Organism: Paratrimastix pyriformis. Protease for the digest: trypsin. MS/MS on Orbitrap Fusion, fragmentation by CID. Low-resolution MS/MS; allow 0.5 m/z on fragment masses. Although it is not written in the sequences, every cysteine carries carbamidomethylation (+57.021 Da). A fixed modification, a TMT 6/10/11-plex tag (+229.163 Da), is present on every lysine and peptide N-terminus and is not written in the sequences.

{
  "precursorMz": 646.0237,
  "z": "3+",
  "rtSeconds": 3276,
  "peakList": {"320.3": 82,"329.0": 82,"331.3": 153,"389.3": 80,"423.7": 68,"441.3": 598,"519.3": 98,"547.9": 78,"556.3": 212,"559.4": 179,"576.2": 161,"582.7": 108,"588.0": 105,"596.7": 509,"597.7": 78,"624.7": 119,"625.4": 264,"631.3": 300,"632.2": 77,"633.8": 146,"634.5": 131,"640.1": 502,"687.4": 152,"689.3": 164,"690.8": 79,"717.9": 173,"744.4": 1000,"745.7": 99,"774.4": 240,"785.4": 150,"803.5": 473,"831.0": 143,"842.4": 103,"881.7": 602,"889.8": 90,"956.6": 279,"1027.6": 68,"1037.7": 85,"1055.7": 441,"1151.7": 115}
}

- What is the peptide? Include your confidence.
  TPQTQGGGVHGQGILTR
Probability: 0.99
Could also be: none close

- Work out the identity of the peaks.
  [(389.3, "y(3)"), (559.4, "y(5)"), (687.4, "y(6)"), (744.4, "y(7)"), (441.3, "y(8)(2+)"), (1037.7, "y(10)"), (547.9, "y(11)(2+)"), (1151.7, "y(12)"), (576.2, "y(12)(2+)"), (690.8, "y(14)(2+)"), (803.5, "y(16)(2+)"), (331.3, "b(1)"), (556.3, "b(3)"), (785.4, "b(5)"), (842.4, "b(6)"), (956.6, "b(8)"), (1055.7, "b(9)"), (596.7, "b(10)(2+)"), (625.4, "b(11)(2+)"), (689.3, "b(12)(2+)"), (717.9, "b(13)(2+)"), (774.4, "b(14)(2+)"), (831.0, "b(15)(2+)"), (588.0, "b(10)-H2O(2+)"), (1027.6, "a(9)"), (519.3, "y(10)(2+) or b(9)-H2O(2+)"), (881.7, "b(16)(2+) or y(8)")]